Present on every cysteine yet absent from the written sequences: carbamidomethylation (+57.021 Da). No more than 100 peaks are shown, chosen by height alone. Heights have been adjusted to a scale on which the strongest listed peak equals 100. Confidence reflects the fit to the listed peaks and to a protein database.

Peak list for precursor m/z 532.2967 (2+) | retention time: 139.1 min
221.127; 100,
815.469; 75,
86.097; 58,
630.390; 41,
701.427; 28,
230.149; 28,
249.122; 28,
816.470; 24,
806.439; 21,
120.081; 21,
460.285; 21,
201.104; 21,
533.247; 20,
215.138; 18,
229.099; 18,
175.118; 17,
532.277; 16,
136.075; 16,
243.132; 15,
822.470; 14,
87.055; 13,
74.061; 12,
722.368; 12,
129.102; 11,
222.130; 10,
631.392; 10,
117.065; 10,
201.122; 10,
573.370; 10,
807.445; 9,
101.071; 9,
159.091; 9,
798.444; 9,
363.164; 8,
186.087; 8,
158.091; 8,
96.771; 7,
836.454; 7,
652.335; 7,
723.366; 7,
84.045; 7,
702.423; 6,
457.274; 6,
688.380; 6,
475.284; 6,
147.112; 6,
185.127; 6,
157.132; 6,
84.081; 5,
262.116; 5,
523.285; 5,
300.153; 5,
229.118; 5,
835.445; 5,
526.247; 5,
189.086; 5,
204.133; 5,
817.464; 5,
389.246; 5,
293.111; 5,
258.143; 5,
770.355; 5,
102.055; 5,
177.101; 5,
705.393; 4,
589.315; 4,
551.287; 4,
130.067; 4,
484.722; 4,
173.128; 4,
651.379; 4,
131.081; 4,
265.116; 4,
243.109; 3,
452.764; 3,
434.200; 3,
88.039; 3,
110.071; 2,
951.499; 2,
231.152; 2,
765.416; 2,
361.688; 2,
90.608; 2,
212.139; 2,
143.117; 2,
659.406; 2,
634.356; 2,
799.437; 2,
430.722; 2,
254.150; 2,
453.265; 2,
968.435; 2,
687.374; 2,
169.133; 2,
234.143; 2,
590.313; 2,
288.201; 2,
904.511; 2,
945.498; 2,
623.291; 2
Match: TFNAGLATLR
Match confidence: 0.99
Runners-up: nothing close
Mods: none
Theoretical neutral mass: 1062.5822 Da
Precursor mass error: -3.1 ppm
Explained intensity: 55%
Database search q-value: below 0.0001
Precursor neutral mass: 1062.579 Da
Stretches of unproven order: T1-F2
Fragment annotation:
  74.061 a1
  86.097 immonium L/I
  87.055 immonium N
  120.081 immonium F
  157.132 LA-28 internal
  158.091 y1-17
  175.118 y1
  185.127 LA internal
  186.087 NA internal
  215.138 TL internal
  221.127 a2
  222.130 a2 iso1
  243.109 NAG internal
  249.122 b2
  262.116 FN internal
  288.201 y2
  363.164 b3
  389.246 y3
  434.200 b4
  460.285 y4
  523.285 parent-18^2
  573.370 y5
  630.390 y6
  631.392 y6 iso1
  701.427 y7
  798.444 y8-17
  815.469 y8
  816.470 y8 iso1
Probably mixed in: IEYALGTIGK, 2+, precursor 532.80. Ions: y1 147.112, y2 204.133, b2 243.132, y5 475.284, b5 590.313, y7 659.406, y8 822.470

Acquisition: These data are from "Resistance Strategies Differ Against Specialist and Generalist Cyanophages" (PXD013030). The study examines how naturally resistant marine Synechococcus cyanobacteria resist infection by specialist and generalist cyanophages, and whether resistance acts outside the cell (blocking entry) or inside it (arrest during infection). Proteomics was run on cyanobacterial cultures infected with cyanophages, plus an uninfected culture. Protein cleavage by trypsin. Setup: Q Exactive, HCD.